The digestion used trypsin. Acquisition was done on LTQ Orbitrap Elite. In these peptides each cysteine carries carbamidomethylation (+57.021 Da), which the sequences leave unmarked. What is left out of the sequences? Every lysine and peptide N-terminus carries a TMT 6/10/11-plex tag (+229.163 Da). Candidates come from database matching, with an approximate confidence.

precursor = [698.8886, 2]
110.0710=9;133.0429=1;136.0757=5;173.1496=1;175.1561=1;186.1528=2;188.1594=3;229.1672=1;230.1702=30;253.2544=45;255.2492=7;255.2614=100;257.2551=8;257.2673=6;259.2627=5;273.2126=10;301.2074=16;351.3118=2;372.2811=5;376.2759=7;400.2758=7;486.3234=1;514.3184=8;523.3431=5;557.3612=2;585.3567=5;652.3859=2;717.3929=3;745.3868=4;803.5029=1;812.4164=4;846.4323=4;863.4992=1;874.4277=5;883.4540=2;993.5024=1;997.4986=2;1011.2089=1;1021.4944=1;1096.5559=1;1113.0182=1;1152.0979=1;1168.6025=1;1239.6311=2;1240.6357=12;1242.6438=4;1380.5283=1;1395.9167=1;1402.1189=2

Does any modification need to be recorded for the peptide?
No, there is none to report.

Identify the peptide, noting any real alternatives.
{"AVNACEFK": "99%"}

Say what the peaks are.
* 133.0429 = imm. C(cam)
* 230.1702 = tag ion
* 273.2126 = a1
* 301.2074 = b1
* 372.2811 = a2
* 376.2759 = y1
* 400.2758 = b2
* 486.3234 = a3
* 514.3184 = b3
* 523.3431 = y2
* 557.3612 = a4
* 585.3567 = b4
* 652.3859 = y3
* 717.3929 = a5
* 745.3868 = b5
* 812.4164 = y4
* 846.4323 = a6
* 874.4277 = b6
* 883.4540 = y5
* 993.5024 = a7
* 997.4986 = y6
* 1021.4944 = b7
* 1096.5559 = y7

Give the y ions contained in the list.
y1, y2, y3, y4, y5, y6 and y7.

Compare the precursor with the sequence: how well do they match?
That is an error of +2.9 ppm, since the calculated m/z is 698.8866.

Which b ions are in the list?
b1, b2, b3, b4, b5, b6 and b7.

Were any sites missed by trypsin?
It has none.